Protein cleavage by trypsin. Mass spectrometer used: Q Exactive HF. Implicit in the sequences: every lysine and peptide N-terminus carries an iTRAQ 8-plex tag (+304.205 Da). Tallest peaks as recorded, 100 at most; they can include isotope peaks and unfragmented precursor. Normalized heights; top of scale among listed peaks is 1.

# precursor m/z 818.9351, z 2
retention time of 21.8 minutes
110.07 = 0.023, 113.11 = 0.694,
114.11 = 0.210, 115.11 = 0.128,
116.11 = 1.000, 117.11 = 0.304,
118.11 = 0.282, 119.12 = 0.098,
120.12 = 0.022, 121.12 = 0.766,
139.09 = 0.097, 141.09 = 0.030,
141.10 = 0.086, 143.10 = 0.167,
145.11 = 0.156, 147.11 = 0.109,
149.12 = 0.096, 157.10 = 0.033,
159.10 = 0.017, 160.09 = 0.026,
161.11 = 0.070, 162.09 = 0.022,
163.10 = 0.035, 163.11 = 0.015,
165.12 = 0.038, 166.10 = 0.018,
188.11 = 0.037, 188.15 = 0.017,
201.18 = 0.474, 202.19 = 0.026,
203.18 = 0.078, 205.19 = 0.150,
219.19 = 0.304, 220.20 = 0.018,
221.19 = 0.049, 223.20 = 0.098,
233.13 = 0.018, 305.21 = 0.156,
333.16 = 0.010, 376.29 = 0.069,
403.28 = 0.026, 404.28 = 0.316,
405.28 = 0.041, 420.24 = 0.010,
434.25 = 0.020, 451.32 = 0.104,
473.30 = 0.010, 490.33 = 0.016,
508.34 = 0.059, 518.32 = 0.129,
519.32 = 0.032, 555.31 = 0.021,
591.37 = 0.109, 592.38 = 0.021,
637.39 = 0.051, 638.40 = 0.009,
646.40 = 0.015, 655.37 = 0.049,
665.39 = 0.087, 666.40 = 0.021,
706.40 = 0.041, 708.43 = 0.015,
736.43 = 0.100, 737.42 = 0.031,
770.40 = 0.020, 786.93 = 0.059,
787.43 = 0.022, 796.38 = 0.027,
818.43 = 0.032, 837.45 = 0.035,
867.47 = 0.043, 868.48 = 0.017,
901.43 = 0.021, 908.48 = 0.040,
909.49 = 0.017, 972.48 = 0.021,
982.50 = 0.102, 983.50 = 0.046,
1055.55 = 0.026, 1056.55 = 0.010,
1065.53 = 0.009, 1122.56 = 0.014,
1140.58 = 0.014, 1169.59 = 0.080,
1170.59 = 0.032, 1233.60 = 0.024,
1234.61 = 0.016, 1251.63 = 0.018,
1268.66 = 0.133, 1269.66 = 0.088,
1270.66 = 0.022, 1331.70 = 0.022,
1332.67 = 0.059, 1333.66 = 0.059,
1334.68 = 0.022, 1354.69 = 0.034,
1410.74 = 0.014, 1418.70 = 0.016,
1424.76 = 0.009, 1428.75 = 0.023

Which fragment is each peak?
| m/z | ion |
|---|---|
| 113.11 | reporter ion |
| 114.11 | reporter ion |
| 115.11 | reporter ion |
| 116.11 | reporter ion |
| 117.11 | reporter ion |
| 118.11 | reporter ion |
| 119.12 | reporter ion |
| 120.12 | reporter ion |
| 121.12 | reporter ion |
| 305.21 | tag ion |
| 333.16 | int(NFA) |
| 376.29 | a1 |
| 404.28 | b1 |
| 405.28 | b1 iso1 |
| 451.32 | y1 |
| 490.33 | a2 |
| 508.34 | y2 |
| 518.32 | b2 |
| 519.32 | b2 iso1 |
| 591.37 | y3-CH4SO |
| 592.38 | y3-CH4SO iso1 |
| 637.39 | a3 |
| 638.40 | a3 iso1 |
| 655.37 | y3 |
| 665.39 | b3 |
| 666.40 | b3 iso1 |
| 706.40 | y4-CH4SO |
| 736.43 | b4 |
| 770.40 | y4 |
| 786.93 | p-CH4SO++ |
| 787.43 | p-CH4SO++ iso1 |
| 837.45 | y5-CH4SO |
| 867.47 | b5 |
| 901.43 | y5 |
| 908.48 | y6-CH4SO |
| 909.49 | y6-CH4SO iso1 |
| 972.48 | y6 |
| 982.50 | b6 |
| 983.50 | b6 iso1 |
| 1055.55 | y7-CH4SO |
| 1056.55 | y7-CH4SO iso1 |
| 1065.53 | b7-CH4SO |
| 1122.56 | b8-CH4SO |
| 1169.59 | y8-CH4SO |
| 1170.59 | y8-CH4SO iso1 |
| 1233.60 | y8 |
| 1234.61 | y8 iso1 |

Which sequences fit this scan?
* VNFAMDM[+15.9949]GK (99%)

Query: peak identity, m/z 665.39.
At m/z 665.39 the ion is b3, which denotes the first 3 residues (VNF), charge 1+.